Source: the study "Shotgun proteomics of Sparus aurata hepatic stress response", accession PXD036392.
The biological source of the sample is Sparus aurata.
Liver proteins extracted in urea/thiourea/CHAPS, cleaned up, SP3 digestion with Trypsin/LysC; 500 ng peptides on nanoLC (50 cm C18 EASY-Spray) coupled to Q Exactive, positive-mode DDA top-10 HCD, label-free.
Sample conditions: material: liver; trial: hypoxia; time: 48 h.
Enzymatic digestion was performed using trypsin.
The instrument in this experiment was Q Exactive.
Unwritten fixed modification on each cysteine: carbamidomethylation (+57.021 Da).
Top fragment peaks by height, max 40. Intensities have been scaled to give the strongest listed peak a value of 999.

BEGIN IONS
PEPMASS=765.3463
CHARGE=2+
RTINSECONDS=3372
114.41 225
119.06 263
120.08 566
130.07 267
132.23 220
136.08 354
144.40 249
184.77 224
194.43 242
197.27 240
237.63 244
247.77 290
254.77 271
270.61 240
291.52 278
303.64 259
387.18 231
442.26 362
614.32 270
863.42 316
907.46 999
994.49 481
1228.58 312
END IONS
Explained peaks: 907.46 y_8, 994.49 y_9 +S, 120.08 immonium F
Suggested sequence: FDGSESPSNSVTFR, 60%
Measured neutral mass: 1528.678 Da